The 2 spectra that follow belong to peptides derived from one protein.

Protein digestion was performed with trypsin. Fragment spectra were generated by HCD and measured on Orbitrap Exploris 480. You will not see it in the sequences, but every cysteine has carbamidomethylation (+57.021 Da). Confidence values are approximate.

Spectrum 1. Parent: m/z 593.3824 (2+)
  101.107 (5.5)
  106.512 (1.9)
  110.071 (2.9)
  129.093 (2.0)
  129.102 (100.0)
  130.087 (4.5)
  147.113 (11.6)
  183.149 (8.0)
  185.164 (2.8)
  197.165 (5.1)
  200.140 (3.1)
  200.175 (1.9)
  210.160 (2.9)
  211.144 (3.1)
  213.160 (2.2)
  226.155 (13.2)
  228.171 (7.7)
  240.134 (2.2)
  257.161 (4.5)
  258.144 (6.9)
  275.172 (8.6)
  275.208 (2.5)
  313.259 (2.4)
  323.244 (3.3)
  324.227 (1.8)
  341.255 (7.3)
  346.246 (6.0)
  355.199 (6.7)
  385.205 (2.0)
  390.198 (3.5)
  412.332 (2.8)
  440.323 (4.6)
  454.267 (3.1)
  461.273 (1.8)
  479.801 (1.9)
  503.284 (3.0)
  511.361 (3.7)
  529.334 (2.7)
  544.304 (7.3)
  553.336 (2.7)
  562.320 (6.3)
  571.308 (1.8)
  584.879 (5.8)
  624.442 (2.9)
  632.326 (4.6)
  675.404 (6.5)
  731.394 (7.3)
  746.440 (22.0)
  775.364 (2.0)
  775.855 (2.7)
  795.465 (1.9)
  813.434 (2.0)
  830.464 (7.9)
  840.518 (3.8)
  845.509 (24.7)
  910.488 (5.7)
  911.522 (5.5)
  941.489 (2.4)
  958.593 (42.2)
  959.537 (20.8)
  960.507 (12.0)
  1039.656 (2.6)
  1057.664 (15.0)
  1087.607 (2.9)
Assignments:
129.102: y1-18
958.593: y9
845.509: y8
746.440: y7
1057.664: y10
147.113: y1
228.171: b2
544.304: y5-18
341.255: b3
675.404: y6
562.320: y5
346.246: y3
101.107: a1
440.323: b4
130.087: y1-17
840.518: b8
511.361: b5
323.244: b3-18
200.140: internal-AK
211.144: b2-17
624.442: b6
210.160: b2-18
185.164: internal-VI-28
529.334: y10^2
1039.656: b10
275.208: y2
313.259: a3
213.160: internal-VI
479.801: y9^2
200.175: a2
461.273: y4
324.227: b3-17
Rank 1: KVIVAITDAKK (very strong, 99%)

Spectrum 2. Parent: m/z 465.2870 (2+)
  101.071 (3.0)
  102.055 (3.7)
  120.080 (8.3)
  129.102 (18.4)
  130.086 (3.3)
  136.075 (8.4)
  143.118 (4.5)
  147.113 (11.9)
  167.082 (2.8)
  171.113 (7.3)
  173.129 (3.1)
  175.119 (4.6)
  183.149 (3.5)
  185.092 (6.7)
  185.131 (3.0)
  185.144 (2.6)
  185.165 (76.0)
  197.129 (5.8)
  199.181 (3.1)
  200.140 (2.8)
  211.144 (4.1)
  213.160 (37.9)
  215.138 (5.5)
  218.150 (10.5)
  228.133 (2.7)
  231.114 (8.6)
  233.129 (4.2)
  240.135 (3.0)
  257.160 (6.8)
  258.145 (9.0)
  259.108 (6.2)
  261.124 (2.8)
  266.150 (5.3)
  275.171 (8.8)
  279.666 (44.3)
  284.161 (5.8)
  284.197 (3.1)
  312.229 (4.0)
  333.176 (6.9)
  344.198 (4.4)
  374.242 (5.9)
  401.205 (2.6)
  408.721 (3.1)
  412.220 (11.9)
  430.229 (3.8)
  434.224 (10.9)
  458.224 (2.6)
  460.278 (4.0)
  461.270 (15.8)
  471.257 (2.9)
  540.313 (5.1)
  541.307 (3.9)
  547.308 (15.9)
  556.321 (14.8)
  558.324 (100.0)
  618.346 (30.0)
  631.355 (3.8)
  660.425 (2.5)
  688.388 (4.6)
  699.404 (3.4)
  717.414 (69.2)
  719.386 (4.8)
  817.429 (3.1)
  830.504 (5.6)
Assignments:
185.165: a2
717.414: y7
213.160: b2
618.346: y6
129.102: y1-18
547.308: y5
147.113: y1
434.224: y4
218.150: y2
171.113: internal-VA
333.176: y3
197.129: internal-IT-18
830.504: y8
215.138: internal-IT
143.118: internal-VA-28
312.229: b3
699.404: y7-18
130.086: y1-17
284.197: internal-IVA
200.140: y2-18
401.205: internal-AITD
Rank 1: VIVAITDAK (very strong, 99%)

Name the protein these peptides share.
Glucose-6-phosphate isomerase (pgi, A0A6N2VQ30, Bacteroides intestinalis).

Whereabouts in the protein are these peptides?
KVIVAITDAKK (169-179), VIVAITDAK (170-178).

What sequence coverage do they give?
The sequence coverage is 11 of 445 residues, equal to 2%.